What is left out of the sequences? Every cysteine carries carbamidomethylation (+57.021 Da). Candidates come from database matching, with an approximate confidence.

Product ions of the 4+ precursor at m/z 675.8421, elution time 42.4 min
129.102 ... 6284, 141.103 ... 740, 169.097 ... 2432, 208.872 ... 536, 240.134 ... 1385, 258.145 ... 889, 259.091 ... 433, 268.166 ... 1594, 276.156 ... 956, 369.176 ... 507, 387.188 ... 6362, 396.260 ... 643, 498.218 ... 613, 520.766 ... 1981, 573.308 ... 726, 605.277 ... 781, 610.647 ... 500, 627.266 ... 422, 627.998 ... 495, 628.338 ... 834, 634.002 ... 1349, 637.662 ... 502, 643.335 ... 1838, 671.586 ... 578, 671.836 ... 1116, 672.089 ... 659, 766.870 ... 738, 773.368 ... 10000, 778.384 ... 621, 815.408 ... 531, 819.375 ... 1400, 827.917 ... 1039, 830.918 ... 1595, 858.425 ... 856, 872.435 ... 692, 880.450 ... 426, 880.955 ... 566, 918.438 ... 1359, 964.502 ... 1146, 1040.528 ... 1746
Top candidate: KEETTTEVKVEEEKPAVPAAEEEK (prob. 99%)
Modified residues: none; Elemental formula: C115H190N28O46; Monoisotopic mass: 2699.3389 Da; Share of listed intensity explained: 91%; Backbone bonds with an ion: 12 of 23; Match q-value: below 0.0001; Order not shown by the fragments: K1-E2, T4-E7, P15-A16, P18-A19, A20-E22, E23-K24
Annotation:
129.102 ... 6284 <y1-18>, 141.103 ... 740 <int(PA-28)>, 169.097 ... 2432 <int(PA)>, 208.872 ... 536 <?>, 240.134 ... 1385 <b2-18>, 258.145 ... 889 <b2>, 259.091 ... 433 <int(EE)>, 268.166 ... 1594 <int(PAV)>, 276.156 ... 956 <y2>, 369.176 ... 507 <b3-18>, 387.188 ... 6362 <b3>, 396.260 ... 643 <int(KPAV)>, 498.218 ... 613 <int(PAAEE)>, 520.766 ... 1981 <y10^2>, 573.308 ... 726 <b10^2>, 605.277 ... 781 <y5>, 610.647 ... 500 <?>, 627.266 ... 422 <int(PAAEEE)>, 627.998 ... 495 <y17^3>, 628.338 ... 834 <y17^3 iso1>, 634.002 ... 1349 <?>, 637.662 ... 502 <?>, 643.335 ... 1838 <b17^3>, 671.586 ... 578 <prec-17^4>, 671.836 ... 1116 <prec-17^4 iso1>, 672.089 ... 659 <prec-17^4 iso2>, 766.870 ... 738 <b13^2>, 773.368 ... 10000 <y7>, 778.384 ... 621 <y14^2>, 815.408 ... 531 <?>, 819.375 ... 1400 <b7>, 827.917 ... 1039 <y15^2>, 830.918 ... 1595 <b14^2>, 858.425 ... 856 <?>, 872.435 ... 692 <y8>, 880.450 ... 426 <?>, 880.955 ... 566 <?>, 918.438 ... 1359 <b8>, 964.502 ... 1146 <b17^2>, 1040.528 ... 1746 <y10>

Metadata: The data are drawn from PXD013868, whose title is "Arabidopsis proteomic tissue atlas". The sample under study is from Arabidopsis thaliana. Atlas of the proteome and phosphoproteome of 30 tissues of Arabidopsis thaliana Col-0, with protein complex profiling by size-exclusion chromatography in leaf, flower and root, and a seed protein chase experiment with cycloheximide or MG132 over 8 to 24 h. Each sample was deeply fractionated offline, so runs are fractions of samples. Experimental condition: strain: Columbia-0; genotype: wild type. Proteins were cut into peptides with trypsin. The spectra come from Q Exactive HF, and fragmentation was by HCD.